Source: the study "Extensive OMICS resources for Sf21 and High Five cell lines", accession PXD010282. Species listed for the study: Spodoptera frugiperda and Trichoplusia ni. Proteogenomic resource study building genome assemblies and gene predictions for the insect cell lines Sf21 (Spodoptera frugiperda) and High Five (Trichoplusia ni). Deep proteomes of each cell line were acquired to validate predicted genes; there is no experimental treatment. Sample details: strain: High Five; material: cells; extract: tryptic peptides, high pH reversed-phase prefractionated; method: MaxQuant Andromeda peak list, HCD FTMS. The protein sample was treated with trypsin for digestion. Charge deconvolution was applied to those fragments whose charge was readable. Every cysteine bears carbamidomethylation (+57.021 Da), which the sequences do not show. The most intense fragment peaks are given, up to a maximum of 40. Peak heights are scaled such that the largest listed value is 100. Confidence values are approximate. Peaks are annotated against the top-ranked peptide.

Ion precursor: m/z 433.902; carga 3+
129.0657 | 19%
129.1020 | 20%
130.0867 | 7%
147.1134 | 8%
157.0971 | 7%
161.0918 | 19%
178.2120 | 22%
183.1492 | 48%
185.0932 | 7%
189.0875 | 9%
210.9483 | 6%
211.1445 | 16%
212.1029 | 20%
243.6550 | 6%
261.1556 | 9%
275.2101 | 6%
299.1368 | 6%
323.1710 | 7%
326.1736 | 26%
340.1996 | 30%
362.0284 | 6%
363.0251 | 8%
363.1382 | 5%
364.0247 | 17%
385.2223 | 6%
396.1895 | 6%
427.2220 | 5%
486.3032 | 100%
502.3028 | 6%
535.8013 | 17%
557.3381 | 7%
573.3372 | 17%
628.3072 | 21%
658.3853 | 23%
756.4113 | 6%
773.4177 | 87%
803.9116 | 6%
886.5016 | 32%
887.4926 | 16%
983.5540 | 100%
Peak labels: {"y(1) +K": 147.1134, "y(2) +K": 275.2101, "y(4) +PN": 486.3032, "y(4)^2": 243.6550, "y(5) +A": 557.3381, "y(6) +T": 658.3853, "y(7) +D": 773.4177, "y(8) +I": 886.5016, "y(9) +P": 983.5540, "y(10)^2 +S": 535.8013, "b(2) +GA": 129.0657, "y(1)-18": 129.1020, "y(1)-17": 130.0867, "b(3)-18": 212.1029, "b(4)-18": 299.1368, "b(5)-18": 396.1895, "int. SP-28": 157.0971, "int. TS-28": 161.0918, "int. PI-28": 183.1492, "int. SP": 185.0932, "int. TS": 189.0875, "int. PI": 211.1445, "int. PID": 326.1736, "int. PNK": 340.1996, "int. PIDT": 427.2220}
Proposed sequence: GATSPIDTAPNKK
P(correct): 99%
Modifications: none
Theoretical neutral mass: 1298.6830 Da
Backbone bonds with an ion: 10 of 12
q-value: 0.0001
Protein's organism: Trichoplusia ni
Order not shown by the fragments: G1-A2, P10-N11